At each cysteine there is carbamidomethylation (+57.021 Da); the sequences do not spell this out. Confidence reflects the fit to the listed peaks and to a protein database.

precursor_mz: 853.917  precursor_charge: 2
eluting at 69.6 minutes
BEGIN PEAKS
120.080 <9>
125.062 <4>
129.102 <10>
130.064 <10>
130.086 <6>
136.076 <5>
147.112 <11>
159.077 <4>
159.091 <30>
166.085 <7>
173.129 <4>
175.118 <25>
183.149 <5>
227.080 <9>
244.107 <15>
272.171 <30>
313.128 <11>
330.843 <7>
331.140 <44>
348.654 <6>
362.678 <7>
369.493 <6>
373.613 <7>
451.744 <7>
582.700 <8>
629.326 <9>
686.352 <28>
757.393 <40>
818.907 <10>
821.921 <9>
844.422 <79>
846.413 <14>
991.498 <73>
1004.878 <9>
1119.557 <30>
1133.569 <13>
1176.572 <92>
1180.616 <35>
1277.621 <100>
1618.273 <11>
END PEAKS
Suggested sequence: WGSVTGQFSAGTQQPR [0.99]
PTMs: none
Bond coverage: 12 of 15
Protein: LIM and SH3 domain protein Lasp,LIM zinc-binding domain-containing Nebulette,LIM and SH3 domain protein 1 (MEDL_34503, A0A8S3SQT2)
Protein positions: 270-285
Precursor neutral mass: 1705.819 Da
Residues the ladder does not order: W1-G2, T12-Q14
Peak annotations:
BEGIN PEAKS
120.080 <9> Imm-F
125.062 <4> ?
129.102 <10> ?
130.064 <10> ?
130.086 <6> ?
136.076 <5> ?
147.112 <11> ?
159.077 <4> int TG
159.091 <30> Imm-W
166.085 <7> ?
173.129 <4> ?
175.118 <25> y1
183.149 <5> ?
227.080 <9> ?
244.107 <15> b2
272.171 <30> y2
313.128 <11> b3-H2O
330.843 <7> ?
331.140 <44> b3
348.654 <6> ?
362.678 <7> ?
369.493 <6> ?
373.613 <7> ?
451.744 <7> ?
582.700 <8> ?
629.326 <9> y5
686.352 <28> y6
757.393 <40> y7
818.907 <10> ?
821.921 <9> ?
844.422 <79> y8
846.413 <14> ?
991.498 <73> y9
1004.878 <9> ?
1119.557 <30> y10
1133.569 <13> ?
1176.572 <92> y11
1180.616 <35> ?
1277.621 <100> y12
1618.273 <11> ?
END PEAKS

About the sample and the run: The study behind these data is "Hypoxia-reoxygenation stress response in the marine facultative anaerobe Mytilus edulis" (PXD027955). The sample was taken from Mytilus edulis. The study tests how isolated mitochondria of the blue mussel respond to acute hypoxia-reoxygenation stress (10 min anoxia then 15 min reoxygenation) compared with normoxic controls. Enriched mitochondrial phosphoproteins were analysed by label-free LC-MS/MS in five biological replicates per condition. The sample: material: digestive gland mitochondria; extract: phosphoprotein enrichment; treatment: normoxic control. Digestion protease: trypsin. Run on Q Exactive.